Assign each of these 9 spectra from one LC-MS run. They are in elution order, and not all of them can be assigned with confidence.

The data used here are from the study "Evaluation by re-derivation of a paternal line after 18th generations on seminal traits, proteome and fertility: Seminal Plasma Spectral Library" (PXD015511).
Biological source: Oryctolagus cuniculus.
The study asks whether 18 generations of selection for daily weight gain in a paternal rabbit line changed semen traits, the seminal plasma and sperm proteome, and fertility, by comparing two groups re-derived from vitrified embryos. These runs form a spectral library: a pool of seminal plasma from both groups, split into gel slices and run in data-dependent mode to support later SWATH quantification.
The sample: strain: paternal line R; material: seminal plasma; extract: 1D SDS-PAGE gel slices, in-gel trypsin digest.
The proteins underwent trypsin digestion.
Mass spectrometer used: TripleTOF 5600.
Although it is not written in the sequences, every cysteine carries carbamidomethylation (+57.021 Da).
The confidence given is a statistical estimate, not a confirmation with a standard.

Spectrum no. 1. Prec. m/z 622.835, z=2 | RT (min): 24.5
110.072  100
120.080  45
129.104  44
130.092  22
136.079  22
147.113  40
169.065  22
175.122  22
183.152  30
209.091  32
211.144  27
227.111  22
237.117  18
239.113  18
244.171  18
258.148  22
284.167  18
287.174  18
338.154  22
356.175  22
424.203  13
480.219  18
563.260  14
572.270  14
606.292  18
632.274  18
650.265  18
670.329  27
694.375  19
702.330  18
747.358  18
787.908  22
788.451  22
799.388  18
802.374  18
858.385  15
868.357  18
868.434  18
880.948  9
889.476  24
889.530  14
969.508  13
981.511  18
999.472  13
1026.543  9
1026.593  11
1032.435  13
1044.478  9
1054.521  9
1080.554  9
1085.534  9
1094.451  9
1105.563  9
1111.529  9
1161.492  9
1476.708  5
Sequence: FAHTNVESLVK (0.85)
Identified fragments: 147.11 y1+, 788.45 y7+, 1026.54 y9+, 356.18 b3+, 670.33 b6+, 799.39 b7+, 999.47 b9+, 129.10 y1-H2O+, 1080.55 b10-H2O+, 110.07 imm H, 120.08 imm F

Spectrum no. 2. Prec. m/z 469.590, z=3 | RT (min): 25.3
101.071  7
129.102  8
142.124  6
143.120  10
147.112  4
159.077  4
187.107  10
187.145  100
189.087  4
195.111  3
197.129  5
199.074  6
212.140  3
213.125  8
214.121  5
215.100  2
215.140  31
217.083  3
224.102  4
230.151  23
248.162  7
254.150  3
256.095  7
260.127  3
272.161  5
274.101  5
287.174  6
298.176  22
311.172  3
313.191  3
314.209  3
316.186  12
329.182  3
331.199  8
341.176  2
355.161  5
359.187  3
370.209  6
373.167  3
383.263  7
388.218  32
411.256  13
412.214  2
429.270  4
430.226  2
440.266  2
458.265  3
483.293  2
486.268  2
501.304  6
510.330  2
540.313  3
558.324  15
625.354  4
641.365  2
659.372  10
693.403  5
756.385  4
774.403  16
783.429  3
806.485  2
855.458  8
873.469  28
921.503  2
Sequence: SLPLPSSTPPADPK (0.30)
Identified fragments: 147.11 y1+, 359.19 y3+, 430.23 y4+, 298.18 b3+, 411.26 b4+, 783.43 b8+, 129.10 y1-H2O+, 341.18 y3-H2O+, 412.21 y4-H2O+, 383.26 a4+

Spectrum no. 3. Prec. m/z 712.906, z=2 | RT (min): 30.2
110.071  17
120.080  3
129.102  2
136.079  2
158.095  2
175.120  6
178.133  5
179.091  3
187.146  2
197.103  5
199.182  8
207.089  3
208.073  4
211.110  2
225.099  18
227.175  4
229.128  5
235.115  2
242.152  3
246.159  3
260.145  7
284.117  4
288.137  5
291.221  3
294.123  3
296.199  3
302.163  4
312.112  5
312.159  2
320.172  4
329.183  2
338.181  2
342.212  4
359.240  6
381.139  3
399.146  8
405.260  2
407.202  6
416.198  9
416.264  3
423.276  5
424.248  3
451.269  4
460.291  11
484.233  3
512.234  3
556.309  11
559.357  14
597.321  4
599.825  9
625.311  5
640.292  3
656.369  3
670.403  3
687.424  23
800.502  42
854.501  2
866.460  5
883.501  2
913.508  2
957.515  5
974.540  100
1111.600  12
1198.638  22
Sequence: HSLLSLLMNLQR (0.50)
Identified fragments: 175.12 y1+, 416.26 y3+, 225.10 b2+, 338.18 b3+, 451.27 b4+, 158.10 y1-NH3+, 957.52 y8-NH3+, 207.09 b2-H2O+, 320.17 b3-H2O+, 197.10 a2+, 423.28 a4+, 110.07 imm H

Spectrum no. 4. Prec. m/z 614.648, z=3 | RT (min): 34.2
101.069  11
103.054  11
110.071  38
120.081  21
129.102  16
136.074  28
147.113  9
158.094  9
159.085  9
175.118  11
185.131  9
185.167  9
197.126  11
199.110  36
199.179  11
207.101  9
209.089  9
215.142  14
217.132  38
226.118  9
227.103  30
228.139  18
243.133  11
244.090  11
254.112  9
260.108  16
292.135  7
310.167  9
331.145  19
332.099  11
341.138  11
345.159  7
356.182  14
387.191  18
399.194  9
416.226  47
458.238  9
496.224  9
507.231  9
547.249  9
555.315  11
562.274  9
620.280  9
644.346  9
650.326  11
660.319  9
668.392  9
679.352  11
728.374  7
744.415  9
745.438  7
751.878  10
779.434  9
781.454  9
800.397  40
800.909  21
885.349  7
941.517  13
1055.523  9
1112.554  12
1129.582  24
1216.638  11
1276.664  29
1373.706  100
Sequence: IEPEPFGNCLLRPGSR (0.90)
Identified fragments: 175.12 y1+, 416.23 y4+, 1129.58 y10+, 1276.66 y11+, 1373.71 y12+, 751.88 y13++, 800.40 y14++, 243.13 b2+, 158.09 y1-NH3+, 399.19 y4-NH3+, 1055.52 y9-NH3+, 1112.55 y10-NH3+, 215.14 a2+, 332.10 internal GNC, 120.08 imm F

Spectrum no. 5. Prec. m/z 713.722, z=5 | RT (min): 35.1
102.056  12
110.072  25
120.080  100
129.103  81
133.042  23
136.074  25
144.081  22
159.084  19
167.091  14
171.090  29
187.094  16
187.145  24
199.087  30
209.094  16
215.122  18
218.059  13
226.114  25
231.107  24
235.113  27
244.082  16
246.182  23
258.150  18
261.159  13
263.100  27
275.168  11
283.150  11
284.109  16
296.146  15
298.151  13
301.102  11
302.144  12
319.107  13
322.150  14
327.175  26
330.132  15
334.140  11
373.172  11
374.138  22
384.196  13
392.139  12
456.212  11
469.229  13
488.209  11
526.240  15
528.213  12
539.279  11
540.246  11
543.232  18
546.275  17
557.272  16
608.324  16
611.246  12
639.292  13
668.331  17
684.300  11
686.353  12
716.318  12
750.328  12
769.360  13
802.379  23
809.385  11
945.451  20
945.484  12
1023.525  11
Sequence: no reliable match

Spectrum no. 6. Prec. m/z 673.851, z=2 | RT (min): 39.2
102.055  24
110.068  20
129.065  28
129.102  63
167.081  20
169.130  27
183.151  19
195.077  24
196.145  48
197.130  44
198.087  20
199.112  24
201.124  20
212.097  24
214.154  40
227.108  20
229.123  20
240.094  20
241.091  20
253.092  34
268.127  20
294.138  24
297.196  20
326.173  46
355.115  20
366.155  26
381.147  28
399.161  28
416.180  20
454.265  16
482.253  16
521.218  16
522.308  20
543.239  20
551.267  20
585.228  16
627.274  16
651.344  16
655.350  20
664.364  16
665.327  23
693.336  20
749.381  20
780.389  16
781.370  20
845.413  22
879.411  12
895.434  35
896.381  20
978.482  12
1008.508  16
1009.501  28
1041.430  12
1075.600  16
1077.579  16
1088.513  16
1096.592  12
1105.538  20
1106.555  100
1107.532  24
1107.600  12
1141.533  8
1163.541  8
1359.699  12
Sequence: none found

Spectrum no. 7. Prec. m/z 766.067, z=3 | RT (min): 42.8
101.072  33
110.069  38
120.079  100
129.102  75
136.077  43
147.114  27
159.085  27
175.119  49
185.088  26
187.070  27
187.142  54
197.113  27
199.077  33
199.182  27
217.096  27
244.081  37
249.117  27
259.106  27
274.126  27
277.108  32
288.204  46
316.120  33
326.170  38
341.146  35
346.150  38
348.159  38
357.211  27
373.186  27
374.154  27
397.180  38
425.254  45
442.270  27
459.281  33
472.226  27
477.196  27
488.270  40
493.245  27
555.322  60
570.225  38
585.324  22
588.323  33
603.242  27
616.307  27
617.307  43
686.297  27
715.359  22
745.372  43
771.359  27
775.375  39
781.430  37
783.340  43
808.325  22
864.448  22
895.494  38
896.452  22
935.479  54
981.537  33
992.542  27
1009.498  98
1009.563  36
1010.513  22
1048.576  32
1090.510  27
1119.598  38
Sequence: LIGRDPENNPAALAEFEQLAK (0.90)
Identified fragments: 147.11 y1+, 864.45 y7+, 935.48 y8+, 1048.58 y9+, 1119.60 y10+, 555.32 b5+, 781.43 b7+, 1009.50 b9+, 129.10 y1-H2O+, 442.27 y4-NH3+, 616.31 b12-NH3++, 199.18 a2+, 341.15 internal PEN, 397.18 internal NNPA, 477.20 internal AEFE, 101.07 imm Q, 120.08 imm F

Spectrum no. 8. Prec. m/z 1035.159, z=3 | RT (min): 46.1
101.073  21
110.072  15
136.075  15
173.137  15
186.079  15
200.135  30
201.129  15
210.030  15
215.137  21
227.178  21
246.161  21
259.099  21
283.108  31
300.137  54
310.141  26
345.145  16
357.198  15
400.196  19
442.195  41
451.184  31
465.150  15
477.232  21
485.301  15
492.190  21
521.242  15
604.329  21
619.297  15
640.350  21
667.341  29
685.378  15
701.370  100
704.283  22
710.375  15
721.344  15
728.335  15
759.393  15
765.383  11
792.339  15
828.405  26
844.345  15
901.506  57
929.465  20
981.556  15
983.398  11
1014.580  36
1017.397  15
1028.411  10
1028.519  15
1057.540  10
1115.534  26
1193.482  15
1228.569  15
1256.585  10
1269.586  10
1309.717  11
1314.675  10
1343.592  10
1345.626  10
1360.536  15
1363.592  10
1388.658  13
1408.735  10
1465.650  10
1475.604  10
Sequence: no peptide assigned

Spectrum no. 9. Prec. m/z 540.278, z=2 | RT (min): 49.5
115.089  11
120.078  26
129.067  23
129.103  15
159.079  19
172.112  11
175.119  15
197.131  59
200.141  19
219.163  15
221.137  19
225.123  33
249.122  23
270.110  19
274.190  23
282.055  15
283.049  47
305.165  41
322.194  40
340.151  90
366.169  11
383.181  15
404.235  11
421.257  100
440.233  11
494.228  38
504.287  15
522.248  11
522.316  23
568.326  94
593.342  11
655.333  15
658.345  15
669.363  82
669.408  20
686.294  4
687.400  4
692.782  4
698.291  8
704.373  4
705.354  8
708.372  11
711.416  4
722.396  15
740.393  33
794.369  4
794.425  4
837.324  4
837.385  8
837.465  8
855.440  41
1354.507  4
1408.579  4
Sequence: (pyro)-QIDATFVRF (0.80)
Identified fragments: 421.26 y3+, 568.33 y4+, 855.44 y7+, 225.12 b2+, 340.15 b3+, 305.17 y2-NH3+, 404.24 y3-NH3+, 722.40 y6-H2O+, 494.23 b5-H2O+, 197.13 a2+, 249.12 internal TF